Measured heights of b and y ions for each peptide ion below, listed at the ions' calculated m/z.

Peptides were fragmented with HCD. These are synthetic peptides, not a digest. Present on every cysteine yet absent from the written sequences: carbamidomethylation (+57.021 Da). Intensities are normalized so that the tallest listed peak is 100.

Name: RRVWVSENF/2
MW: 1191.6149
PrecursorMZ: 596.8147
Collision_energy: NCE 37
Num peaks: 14
166.086 45 y1
280.129 29 y2
299.682 19 b4++
313.210 14 b2
349.216 18 b5++
392.732 27 b6++
412.278 5 b3
457.254 100 b7++
514.275 50 b8++
598.357 8 b4
697.426 8 b5
784.458 5 b6
913.500 16 b7
1036.521 6 y8

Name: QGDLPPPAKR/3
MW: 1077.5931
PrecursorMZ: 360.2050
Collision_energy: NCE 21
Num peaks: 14
175.119 3 y1
236.156 3 y4++
284.682 21 y5++
301.114 1 b3
333.208 100 y6++
374.251 4 y3
389.750 4 y7++
414.198 7 b4
447.264 2 y8++
471.304 43 y4
475.775 3 y9++
511.251 4 b5
568.357 18 y5
665.409 5 y6

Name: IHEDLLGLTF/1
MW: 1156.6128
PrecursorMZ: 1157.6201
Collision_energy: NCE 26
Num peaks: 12
251.150 6 b2
380.193 7 b3
495.220 18 b4
550.324 1 y5
608.304 50 b5
663.408 2 y6
721.388 67 b6
778.409 48 b7
891.493 100 b8
907.477 5 y8
992.541 51 b9
1044.536 7 y9

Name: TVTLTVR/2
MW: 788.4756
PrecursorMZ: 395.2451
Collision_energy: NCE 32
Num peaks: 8
175.119 13 y1
201.123 19 b2
274.187 3 y2
302.171 2 b3
375.235 14 y3
488.319 13 y4
589.367 100 y5
688.435 3 y6